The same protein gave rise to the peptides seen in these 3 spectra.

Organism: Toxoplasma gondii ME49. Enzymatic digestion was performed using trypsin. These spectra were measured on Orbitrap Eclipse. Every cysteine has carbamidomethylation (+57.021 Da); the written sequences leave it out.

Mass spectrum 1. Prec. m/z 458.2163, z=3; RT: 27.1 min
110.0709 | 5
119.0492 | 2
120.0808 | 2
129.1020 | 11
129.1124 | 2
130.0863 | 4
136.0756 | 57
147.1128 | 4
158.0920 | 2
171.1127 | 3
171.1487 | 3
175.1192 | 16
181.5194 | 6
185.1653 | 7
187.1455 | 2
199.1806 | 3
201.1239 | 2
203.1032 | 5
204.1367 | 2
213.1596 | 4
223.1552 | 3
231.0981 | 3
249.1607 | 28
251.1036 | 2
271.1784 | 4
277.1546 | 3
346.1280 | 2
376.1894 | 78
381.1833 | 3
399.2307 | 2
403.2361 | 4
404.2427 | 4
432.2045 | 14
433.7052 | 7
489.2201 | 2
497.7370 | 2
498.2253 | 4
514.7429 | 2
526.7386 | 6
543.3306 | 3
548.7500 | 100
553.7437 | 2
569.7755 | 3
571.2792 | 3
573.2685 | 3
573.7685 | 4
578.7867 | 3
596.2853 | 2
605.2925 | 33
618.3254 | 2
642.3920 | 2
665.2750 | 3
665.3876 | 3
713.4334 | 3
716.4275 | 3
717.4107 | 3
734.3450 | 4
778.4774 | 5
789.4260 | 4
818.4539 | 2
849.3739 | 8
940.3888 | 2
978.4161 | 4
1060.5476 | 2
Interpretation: YITEDYRPCR [near certain]
Ions assigned: y8++ (548.7500), y5++ (376.1894), Imm-Y (136.0756), y9++ (605.2925), a2 (249.1607), y1 (175.1192), y3 (432.2045), y6-NH3 (849.3739), y6++ (433.7052), internal-TE-CO (203.1032), y7-NH3 (978.4161), y7++ (498.2253), y5-NH3 (734.3450), y4-NH3 (571.2792), b2 (277.1546), internal-TE (231.0981), y9-H2O++ (596.2853), internal-TED (346.1280), y7-H2O++ (489.2201), y1-NH3 (158.0920)

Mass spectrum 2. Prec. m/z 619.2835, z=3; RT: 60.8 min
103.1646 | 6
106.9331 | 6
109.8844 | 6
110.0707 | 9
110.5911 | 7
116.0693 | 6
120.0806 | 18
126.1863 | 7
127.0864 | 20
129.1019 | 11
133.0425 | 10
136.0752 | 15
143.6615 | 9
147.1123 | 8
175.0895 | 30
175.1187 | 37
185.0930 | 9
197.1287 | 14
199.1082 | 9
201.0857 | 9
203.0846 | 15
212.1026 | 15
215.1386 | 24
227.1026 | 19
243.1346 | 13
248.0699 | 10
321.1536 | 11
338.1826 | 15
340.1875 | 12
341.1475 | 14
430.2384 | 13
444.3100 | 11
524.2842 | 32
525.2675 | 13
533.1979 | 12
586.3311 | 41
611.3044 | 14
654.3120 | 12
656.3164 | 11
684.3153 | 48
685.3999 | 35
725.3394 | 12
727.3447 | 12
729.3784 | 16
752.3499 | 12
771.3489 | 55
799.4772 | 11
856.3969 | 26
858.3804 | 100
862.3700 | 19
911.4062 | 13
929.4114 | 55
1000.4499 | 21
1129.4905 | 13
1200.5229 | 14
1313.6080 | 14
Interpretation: AMNPELAEAASSCSVYR [near certain]
Ions assigned: y7 (858.3804), y6 (771.3489), y8 (929.4114), y5 (684.3153), y1 (175.1187), y4 (524.2842), a2 (175.0895), b8 (856.3969), internal-EL-CO (215.1386), y9 (1000.4499), internal-PE (227.1026), Imm-Y (136.0752), internal-NP (212.1026), y2 (338.1826), b2 (203.0846), internal-PELAEA (611.3044), y11 (1200.5229), internal-NPE (341.1475), y12 (1313.6080), y8-H2O (911.4062), y10 (1129.4905), internal-EL (243.1346), internal-PEL (340.1875), b7 (727.3447), b6 (656.3164), y2-NH3 (321.1536), internal-SC (248.0699), Imm-C(cam) (133.0425), internal-AE (201.0857), internal-PE-CO (199.1082)

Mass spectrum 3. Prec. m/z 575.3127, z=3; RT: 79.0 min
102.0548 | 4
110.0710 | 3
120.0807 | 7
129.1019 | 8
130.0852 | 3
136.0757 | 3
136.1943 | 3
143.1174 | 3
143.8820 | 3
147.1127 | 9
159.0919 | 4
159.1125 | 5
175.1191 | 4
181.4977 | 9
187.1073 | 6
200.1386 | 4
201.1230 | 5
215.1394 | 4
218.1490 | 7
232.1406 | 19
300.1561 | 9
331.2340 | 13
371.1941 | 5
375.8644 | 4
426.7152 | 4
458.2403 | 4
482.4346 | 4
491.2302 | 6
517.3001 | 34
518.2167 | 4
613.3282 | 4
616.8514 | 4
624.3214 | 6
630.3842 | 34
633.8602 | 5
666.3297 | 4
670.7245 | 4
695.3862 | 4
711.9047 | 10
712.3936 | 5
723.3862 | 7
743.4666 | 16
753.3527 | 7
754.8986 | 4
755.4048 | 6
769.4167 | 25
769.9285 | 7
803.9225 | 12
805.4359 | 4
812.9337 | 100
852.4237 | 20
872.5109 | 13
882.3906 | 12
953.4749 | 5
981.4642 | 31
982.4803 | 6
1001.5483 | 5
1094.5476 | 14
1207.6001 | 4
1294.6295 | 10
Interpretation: VSDRPPAEELLGELAK [near certain]
Ions assigned: y15++ (812.9337), y5 (517.3001), y6 (630.3842), b9 (981.4642), y14++ (769.4167), b8 (852.4237), y7 (743.4666), b10 (1094.5476), y8 (872.5109), y3 (331.2340), y15-H2O++ (803.9225), y13++ (711.9047), y1 (147.1127), internal-LGE (300.1561), y1-H2O (129.1019), y2 (218.1490), b7 (723.3862), b9++ (491.2302), b12-NH3++ (624.3214), b2 (187.1073), y9 (1001.5483), internal-GELA (371.1941), a2 (159.1125), y2-NH3 (201.1230), y12++ (633.8602), a9 (953.4749), Imm-E (102.0548), b8++ (426.7152), a7 (695.3862), b4 (458.2403), y2-H2O (200.1386), y1-NH3 (130.0852)

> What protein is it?
PWI domain-containing protein (TGME49_270770, S8EYE3).

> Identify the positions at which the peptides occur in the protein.
AMNPELAEAASSCSVYR (377-393), YITEDYRPCR (404-413), VSDRPPAEELLGELAK (735-750).

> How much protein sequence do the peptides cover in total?
43 out of 779 residues (6%).